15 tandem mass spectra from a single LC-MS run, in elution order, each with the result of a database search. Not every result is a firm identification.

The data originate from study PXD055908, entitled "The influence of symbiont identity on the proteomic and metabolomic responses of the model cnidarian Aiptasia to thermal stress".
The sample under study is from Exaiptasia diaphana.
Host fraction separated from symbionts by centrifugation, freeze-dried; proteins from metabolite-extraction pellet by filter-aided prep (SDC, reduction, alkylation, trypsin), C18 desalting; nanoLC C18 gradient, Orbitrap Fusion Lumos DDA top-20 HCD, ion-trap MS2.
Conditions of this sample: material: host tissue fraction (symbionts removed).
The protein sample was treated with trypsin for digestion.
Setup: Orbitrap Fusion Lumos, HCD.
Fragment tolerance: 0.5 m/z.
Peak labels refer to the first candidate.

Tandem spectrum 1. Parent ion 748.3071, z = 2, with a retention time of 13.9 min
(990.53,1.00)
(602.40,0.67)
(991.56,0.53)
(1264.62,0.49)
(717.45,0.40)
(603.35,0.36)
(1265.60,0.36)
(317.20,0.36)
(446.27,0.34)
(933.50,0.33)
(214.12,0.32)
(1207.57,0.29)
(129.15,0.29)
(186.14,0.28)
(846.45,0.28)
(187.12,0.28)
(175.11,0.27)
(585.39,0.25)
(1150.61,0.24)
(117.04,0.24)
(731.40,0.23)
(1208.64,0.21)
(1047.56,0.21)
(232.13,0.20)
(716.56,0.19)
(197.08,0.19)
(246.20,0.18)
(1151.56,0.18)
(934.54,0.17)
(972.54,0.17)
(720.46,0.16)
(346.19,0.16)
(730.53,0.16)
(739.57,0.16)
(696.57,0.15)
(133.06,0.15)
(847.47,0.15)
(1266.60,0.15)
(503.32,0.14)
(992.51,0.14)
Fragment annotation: none made
Match: unassigned

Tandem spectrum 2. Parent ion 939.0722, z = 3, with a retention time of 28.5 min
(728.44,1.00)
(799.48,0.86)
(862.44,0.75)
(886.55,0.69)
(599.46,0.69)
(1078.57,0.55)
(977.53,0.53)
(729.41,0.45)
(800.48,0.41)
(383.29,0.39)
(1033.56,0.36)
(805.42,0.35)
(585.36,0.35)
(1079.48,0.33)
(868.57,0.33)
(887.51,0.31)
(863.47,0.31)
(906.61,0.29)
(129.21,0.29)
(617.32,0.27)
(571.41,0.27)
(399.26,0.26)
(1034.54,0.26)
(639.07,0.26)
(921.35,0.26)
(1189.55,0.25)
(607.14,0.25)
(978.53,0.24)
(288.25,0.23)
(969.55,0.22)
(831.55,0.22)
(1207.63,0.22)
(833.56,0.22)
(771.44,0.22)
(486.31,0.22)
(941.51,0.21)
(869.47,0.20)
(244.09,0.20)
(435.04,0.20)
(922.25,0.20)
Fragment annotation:
129.21: a1
244.09: b4^2
383.29: y3
399.26: b3
486.31: b4
571.41: a5
585.36: y5
599.46: b5
639.07: b11^2
728.44: b6
729.41: b6 isotope
799.48: b7
800.48: b7 isotope
805.42: y7
862.44: y8
863.47: y8 isotope
868.57: b8-H2O or b15^2
886.55: b8
887.51: b8 isotope
977.53: y9
978.53: y9 isotope
1033.56: b9
1034.54: b9 isotope
1078.57: y10
1079.48: y10 isotope
1189.55: y11-H2O
1207.63: y11
Match: RLESIEASM(ox)NETDDETDGGYSDHVK isolated at M+1 [0.99]

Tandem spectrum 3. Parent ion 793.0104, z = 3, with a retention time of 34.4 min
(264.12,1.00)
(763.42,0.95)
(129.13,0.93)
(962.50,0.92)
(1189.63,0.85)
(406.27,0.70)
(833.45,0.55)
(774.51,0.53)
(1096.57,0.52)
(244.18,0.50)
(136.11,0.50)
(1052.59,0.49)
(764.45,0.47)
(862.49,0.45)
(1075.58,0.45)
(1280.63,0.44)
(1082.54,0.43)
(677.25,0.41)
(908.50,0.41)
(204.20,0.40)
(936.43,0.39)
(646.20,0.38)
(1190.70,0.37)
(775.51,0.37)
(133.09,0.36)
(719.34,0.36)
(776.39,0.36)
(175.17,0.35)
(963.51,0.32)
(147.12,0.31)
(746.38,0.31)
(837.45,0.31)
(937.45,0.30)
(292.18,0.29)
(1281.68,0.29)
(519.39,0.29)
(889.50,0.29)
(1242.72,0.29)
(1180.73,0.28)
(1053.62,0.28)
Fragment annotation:
136.11: immonium Y
175.17: y1
677.25: b5
763.42: y6
764.45: y6 isotope
837.45: b6
862.49: y7
936.43: b7
937.45: b7 isotope
1082.54: y9
1096.57: b8
1280.63: y11
1281.68: y11 isotope
Match: IDRYEC(cam)VC(cam)PTGYVGNQC(cam)ER isolated at M+1 [0.90]

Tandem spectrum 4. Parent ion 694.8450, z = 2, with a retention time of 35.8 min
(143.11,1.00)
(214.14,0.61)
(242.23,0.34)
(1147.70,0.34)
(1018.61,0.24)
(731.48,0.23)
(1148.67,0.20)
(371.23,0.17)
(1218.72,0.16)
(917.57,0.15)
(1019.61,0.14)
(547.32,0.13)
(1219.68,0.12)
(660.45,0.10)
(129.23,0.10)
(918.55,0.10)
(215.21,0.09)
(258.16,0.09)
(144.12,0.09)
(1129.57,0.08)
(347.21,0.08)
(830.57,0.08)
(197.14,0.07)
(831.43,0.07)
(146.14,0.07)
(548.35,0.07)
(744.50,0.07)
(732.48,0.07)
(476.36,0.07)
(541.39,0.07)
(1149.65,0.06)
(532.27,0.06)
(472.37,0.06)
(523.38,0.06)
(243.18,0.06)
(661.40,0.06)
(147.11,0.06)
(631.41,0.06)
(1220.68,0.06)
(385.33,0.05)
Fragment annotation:
129.23: b1 or y1-H2O
258.16: y2-NH3
532.27: b4
631.41: y5
744.50: y6
Match: (cam)-AC(cam)NEILDLQQK [0.20]; AC(cam)NE(cam)ILDLQQK [0.15]; ELQKEADELGEK [0.05]

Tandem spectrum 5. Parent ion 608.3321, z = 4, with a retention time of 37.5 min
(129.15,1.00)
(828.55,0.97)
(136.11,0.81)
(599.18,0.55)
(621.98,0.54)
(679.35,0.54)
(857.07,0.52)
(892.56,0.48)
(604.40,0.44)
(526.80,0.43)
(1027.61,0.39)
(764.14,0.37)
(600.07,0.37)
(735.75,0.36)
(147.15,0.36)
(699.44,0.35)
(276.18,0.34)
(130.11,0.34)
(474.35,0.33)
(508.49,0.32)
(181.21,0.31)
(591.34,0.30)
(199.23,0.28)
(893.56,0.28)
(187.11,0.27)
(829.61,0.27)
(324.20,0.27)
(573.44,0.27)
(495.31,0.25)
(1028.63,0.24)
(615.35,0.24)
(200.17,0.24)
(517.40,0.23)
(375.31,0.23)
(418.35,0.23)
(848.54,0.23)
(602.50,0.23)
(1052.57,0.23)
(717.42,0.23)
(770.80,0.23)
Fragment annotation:
129.15: y1-H2O
136.11: immonium Y
147.15: y1
276.18: y2
375.31: y3
474.35: y4
573.44: y5
604.40: b5
621.98: y12^2
699.44: b6-H2O
717.42: b6
735.75: y14^2
770.80: y15^2
828.55: y16^2
857.07: y17^2
1027.61: y10
1028.63: y10 isotope
Match: YKQALLGDANISKGEGPNVVVEK isolated at M+1 [0.99]

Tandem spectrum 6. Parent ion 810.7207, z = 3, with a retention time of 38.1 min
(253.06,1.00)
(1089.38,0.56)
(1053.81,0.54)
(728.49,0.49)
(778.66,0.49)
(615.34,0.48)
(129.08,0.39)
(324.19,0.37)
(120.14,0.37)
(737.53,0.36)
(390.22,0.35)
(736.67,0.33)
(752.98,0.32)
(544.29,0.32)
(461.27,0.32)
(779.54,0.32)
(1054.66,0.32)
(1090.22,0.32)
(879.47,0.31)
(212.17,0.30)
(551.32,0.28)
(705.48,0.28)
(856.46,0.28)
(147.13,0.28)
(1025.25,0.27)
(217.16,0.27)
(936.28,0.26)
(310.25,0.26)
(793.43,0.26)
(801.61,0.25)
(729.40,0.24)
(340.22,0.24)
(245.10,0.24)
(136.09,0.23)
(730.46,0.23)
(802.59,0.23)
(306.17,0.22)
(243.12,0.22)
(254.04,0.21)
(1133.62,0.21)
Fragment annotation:
129.08: y1-H2O
147.13: y1
245.10: y2-NH3
253.06: b2
306.17: b3-H2O
324.19: b3
390.22: y4
461.27: y5
736.67: b14^2
793.43: b8 or b15^2
1025.25: y20^2
1053.81: y21^2
1089.38: y22^2
Match: DHAGPEDADRHVGDLGNIVAGADK isolated at M+1 [0.85]

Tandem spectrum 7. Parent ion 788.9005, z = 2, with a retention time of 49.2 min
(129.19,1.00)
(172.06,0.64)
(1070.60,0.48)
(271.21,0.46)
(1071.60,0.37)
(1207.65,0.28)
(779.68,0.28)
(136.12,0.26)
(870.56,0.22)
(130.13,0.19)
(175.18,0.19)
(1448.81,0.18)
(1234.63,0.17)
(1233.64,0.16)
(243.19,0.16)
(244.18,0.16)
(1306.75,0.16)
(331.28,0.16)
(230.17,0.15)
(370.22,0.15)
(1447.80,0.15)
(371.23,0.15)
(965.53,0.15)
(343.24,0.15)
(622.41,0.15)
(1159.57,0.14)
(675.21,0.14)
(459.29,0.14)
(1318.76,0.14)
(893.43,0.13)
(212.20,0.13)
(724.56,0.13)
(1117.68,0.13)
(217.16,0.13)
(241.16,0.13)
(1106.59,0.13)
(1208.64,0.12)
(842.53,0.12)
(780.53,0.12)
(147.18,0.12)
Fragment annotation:
129.19: y1-H2O
136.12: immonium Y
147.18: y1
172.06: b2
243.19: a3 or y2-NH3
271.21: b3
331.28: y3
370.22: b4
459.29: y4
622.41: y5
842.53: b8
965.53: y8
1207.65: y10
1208.64: y10 isotope
1306.75: y11
Match: (cam)-GGVVNQDDLYQALK [0.75]

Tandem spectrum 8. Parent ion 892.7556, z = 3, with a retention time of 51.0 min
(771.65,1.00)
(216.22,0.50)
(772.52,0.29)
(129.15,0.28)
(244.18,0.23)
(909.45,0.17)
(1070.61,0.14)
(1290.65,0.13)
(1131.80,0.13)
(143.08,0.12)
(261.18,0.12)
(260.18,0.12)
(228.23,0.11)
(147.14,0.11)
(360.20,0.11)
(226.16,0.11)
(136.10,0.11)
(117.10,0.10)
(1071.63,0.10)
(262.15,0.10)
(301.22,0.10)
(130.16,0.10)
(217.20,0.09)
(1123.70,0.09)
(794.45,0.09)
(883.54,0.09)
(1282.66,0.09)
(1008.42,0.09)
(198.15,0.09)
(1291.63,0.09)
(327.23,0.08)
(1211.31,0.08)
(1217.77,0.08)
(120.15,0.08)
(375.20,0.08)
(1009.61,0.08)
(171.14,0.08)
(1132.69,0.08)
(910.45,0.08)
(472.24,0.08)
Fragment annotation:
117.10: a1
120.15: immonium F
129.15: y1-H2O
147.14: y1
216.22: a2
226.16: b2-H2O
244.18: b2
261.18: y2
301.22: b3
794.45: y6
909.45: y7
910.45: y7 isotope
1008.42: y8
1131.80: y19^2
1290.65: y11
1291.63: y11 isotope
Match: (cam)-SVGNPFDLKNEQGPQVDEEQFNK [0.70]

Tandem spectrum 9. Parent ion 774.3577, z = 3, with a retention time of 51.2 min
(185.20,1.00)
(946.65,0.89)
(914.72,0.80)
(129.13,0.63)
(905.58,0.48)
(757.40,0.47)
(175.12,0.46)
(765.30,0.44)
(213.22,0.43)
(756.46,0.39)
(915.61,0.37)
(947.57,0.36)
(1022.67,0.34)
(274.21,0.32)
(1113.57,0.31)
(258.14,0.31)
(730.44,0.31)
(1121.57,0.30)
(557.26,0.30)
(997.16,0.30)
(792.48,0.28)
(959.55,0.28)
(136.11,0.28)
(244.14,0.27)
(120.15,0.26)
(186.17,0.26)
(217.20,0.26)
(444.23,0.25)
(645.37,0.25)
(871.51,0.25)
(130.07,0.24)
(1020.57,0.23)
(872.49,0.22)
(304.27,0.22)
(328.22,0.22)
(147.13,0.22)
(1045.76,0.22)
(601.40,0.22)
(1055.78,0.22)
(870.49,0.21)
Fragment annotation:
120.15: immonium F
175.12: y1
185.20: a2
213.22: b2
274.21: y2
328.22: b3
645.37: y5
765.30: b13^2
792.48: y6
905.58: y7
946.65: y15^2
959.55: b16^2
997.16: y16^2
1020.57: y8
1121.57: y9
Match: IVDTPC(cam)NDM(ox)HTDIFLEEVR isolated at M+1 [0.98]

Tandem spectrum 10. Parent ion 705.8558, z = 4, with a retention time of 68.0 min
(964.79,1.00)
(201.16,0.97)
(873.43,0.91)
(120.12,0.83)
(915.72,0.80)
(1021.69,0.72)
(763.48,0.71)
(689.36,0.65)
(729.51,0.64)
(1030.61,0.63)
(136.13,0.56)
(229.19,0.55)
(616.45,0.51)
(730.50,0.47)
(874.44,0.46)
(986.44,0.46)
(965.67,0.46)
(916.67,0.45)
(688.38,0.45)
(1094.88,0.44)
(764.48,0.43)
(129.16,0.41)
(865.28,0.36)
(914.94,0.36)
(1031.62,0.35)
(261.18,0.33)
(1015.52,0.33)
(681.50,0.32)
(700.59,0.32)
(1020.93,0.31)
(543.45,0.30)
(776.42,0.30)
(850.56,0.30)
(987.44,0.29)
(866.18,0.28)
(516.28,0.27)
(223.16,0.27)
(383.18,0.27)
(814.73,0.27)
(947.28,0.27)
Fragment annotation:
120.12: immonium F
201.16: a2
223.16: b4^2
229.19: b2
763.48: y7
764.48: y7 isotope
814.73: y14^2
850.56: y15^2 or b15^2
914.94: y16^2 or b16^2
964.79: y17^2
1094.88: y19^2
Match: VEESSTFLVEASH(cam)ILKDDPFSSVAR [0.30]

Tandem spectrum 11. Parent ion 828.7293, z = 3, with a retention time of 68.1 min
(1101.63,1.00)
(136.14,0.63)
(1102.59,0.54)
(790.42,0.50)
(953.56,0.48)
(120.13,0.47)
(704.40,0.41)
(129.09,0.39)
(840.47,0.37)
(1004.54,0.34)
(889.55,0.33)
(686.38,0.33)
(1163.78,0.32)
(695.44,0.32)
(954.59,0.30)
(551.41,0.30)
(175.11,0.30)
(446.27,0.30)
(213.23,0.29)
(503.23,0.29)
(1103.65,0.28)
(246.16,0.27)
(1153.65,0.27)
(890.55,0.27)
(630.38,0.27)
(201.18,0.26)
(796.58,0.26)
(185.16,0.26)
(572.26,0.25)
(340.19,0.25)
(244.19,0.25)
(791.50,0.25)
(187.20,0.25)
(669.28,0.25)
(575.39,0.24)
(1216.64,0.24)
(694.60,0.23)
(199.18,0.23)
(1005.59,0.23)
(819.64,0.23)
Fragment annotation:
120.13: immonium F
129.09: b2
136.14: immonium Y
175.11: y1
503.23: y8^2
551.41: y9^2
630.38: y5
790.42: y6
791.50: y6 isotope
889.55: y7
1004.54: y8
1005.59: y8 isotope
1101.63: y9
1102.59: y9 isotope
1216.64: y10
Match: AGADVIGVNC(cam)YFDPDVC(cam)LQTIR isolated at M+1 [0.90]

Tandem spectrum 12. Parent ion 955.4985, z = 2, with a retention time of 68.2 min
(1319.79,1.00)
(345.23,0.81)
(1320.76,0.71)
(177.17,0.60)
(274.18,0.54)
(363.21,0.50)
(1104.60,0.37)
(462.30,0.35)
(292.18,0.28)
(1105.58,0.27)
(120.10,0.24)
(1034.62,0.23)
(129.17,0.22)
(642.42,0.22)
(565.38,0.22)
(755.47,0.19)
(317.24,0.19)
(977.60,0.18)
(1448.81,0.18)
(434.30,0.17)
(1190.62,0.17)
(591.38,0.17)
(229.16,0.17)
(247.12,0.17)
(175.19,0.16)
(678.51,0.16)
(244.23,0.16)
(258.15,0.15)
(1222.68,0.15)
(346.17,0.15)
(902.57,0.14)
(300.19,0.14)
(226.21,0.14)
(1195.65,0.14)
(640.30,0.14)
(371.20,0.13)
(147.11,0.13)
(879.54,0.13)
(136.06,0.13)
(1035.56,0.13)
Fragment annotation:
120.10: immonium F
129.17: y1-H2O
147.11: y1
177.17: a1
274.18: b2-H2O
292.18: b2
345.23: b3-H2O
363.21: b3
434.30: a4
462.30: b4
565.38: y5
591.38: b5
678.51: y6
902.57: y8-H2O
977.60: y9
1034.62: y10
1035.56: y10 isotope
1222.68: y12
1319.79: y13
1320.76: y13 isotope
1448.81: y14
Match: (cam)-FSAVEPSTGGELIFSALK [0.70]

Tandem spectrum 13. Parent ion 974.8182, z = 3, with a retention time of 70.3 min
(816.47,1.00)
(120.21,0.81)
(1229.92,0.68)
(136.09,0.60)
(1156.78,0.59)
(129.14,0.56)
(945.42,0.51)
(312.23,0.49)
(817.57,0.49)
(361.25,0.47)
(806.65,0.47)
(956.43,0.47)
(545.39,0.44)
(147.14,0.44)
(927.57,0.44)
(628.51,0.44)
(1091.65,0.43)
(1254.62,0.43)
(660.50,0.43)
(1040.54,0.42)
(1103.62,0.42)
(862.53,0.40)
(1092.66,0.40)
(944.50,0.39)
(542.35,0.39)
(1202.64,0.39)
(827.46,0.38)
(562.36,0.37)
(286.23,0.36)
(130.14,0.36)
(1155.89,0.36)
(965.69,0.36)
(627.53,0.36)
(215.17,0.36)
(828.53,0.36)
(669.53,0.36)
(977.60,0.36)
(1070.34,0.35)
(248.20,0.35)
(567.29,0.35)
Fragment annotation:
120.21: immonium F
129.14: y1-H2O
136.09: immonium Y
147.14: y1
215.17: a2
248.20: y2
361.25: y3
545.39: y5
562.36: b4
660.50: y6
816.47: y8
817.57: y8 isotope
944.50: y9
1040.54: b8
1091.65: y10
1254.62: b10
Match: ELYRPFSM(ox)LTFEGDQFQGVDAIITK isolated at M+1 [0.98]

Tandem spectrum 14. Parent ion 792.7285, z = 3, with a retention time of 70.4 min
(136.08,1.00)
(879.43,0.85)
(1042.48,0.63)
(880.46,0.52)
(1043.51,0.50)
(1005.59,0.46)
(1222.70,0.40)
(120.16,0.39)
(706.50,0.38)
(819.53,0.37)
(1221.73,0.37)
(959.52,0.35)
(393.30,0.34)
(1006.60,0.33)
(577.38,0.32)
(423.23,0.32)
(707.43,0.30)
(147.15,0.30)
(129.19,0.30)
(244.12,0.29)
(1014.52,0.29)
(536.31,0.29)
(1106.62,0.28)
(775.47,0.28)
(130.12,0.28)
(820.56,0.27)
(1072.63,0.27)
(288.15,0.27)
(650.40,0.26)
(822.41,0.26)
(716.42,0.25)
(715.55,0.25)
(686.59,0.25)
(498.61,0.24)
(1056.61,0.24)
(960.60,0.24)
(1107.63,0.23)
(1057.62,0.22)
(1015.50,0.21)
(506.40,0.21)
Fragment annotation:
120.16: immonium F
129.19: y1-H2O
136.08: immonium Y
147.15: y1
393.30: y3
423.23: b3
506.40: y4
536.31: b4
577.38: y5
650.40: b5
686.59: b12^2
706.50: y6
819.53: y7
822.41: b7
879.43: b8
880.46: b8 isotope
1005.59: y9
1006.60: y9 isotope
1014.52: a9
1042.48: b9
1043.51: b9 isotope
1106.62: y10
1107.63: y10 isotope
1221.73: y11
Match: LH(cam)DINGDGYLDTGELEALFVK [0.40]; (cam)-LHDINGDGYLDTGELEALFVK [0.30]
The site of the modification is ambiguous.

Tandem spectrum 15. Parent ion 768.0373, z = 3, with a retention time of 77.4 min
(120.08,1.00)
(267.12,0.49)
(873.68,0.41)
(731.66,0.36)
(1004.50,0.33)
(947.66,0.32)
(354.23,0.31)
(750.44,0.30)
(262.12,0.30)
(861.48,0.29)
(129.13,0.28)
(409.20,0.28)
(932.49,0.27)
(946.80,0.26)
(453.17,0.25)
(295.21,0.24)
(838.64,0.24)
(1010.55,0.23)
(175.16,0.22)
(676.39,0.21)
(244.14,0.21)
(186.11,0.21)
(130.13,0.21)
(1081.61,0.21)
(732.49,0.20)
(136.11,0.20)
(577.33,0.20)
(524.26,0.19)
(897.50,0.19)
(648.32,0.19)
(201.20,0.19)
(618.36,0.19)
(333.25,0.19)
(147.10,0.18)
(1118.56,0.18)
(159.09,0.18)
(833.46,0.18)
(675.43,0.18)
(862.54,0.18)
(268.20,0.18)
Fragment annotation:
120.08: immonium F
159.09: immonium W
175.16: y1
267.12: a2
295.21: b2
409.20: b3
577.33: y5
676.39: y6
731.66: y13^2
861.48: y8
862.54: y8 isotope
873.68: y16^2
932.49: y9
946.80: y17^2
1118.56: y10
Match: FFNFANVLDDWAGKVESGER isolated at M+1 [0.98]